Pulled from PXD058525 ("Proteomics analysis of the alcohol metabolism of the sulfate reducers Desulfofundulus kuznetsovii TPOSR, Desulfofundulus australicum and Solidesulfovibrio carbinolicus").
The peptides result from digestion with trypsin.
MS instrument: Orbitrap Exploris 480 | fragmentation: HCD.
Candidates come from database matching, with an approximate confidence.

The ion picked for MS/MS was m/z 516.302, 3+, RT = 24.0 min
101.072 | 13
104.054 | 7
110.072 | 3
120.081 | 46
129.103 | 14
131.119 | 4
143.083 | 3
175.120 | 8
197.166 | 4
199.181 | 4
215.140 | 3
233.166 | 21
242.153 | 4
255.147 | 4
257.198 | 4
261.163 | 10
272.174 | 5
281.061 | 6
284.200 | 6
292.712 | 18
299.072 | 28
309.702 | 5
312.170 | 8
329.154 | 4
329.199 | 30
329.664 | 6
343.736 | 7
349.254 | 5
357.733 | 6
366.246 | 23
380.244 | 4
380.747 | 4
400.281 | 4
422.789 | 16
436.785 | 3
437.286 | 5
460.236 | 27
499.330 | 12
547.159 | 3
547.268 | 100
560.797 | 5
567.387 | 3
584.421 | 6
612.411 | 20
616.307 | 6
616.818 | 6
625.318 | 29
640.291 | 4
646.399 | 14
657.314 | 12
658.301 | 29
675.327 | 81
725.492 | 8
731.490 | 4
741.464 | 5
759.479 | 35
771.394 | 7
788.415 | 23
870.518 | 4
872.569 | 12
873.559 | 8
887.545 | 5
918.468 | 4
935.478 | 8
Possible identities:
- KKELIFLQSMGPR (prob. 99%)
Chemical formula: C70H119N19O18S; Share of listed intensity explained: 68%; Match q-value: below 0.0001; Source protein: Phenylacetate--CoA ligase family protein (C3Y92_07680, A0A4P6HKR7); Precursor neutral mass: 1545.884 Da; Stretches of unproven order: E3-L4
Marked peaks: 547.268 y5, 675.327 y6, 120.081 immonium F, 759.479 b6, 329.199 y3, 658.301 y6-17, 460.236 y4, 788.415 y7, 233.166 internal IF-28, 612.411 b5, 129.103 b2^2, 101.072 immonium Q, 872.569 b7, 499.330 b4, 657.314 y6-18, 261.163 internal IF, 935.478 y8, 175.120 y1, 312.170 y3-17, 771.394 y7-17, 104.054 immonium M, 741.464 b6-18, 272.174 y2, 255.147 y2-17, 257.198 b2, 380.244 b6^2, 918.468 y8-17, 731.490 a6, 242.153 internal LQ, 436.785 b7^2